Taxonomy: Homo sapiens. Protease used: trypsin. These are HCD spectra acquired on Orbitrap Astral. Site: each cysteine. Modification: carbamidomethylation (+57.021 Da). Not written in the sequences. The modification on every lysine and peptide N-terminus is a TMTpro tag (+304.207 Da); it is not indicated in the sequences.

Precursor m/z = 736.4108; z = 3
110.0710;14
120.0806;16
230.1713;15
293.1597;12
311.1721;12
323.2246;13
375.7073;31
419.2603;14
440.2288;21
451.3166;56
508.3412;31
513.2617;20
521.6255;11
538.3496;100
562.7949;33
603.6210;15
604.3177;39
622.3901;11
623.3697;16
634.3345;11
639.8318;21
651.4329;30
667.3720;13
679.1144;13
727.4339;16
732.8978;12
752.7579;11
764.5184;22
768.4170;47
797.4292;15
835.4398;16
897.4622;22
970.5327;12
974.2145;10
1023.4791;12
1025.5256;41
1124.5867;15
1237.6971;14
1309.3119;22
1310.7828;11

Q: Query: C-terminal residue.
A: K, that is, lysine.

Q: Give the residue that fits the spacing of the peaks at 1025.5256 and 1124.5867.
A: The separation is 99.0611, consistent with valine (V) at residue mass 99.0684.

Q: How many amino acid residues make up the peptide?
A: The peptide is 14 residues long.

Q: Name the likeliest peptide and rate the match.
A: NFTTEQVTAM[Oxidation]LLSK (0.99)

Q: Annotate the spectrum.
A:
120.0806  imm F
419.2603  b1
451.3166  y1
538.3496  y2
651.4329  y3
667.3720  b3
764.5184  y4
768.4170  b4
897.4622  b5
1025.5256  b6
1124.5867  b7
1310.7828  y9